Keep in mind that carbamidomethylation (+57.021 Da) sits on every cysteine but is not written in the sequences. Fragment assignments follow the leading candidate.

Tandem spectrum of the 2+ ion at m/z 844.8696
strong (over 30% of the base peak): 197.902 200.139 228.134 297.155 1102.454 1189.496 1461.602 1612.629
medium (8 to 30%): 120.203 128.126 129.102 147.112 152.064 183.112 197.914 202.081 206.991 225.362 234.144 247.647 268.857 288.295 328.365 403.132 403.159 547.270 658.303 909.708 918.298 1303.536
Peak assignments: 147.112 y1 +K | 234.144 y2 +S | 658.303 y6 | 1102.454 y10 | 1189.496 y11 +S | 1303.536 y12 +N | 1461.602 y14 +SA | 228.134 b2 +NL | 129.102 y1-H2O | 297.155 b3-H2O | 200.139 a2 | 202.081 int NS
Proposed sequence: NLSANSDSNQSSSYSK 0.90
PTMs: none
Mass error: -2.3 ppm
Intensity explained: 51%
Cleavages seen: 7 of 15
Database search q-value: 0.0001
Order not fixed by the main ion series: N1-L2, S3-A4, D7-Q10, S11-Y14

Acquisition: Origin (species): Schistosoma mansoni. Experimental condition: material: esophageal fragment of adult worm; time: adult, 45 days after mouse infection. Proteins were digested with trypsin. Data were collected on Q Exactive HF.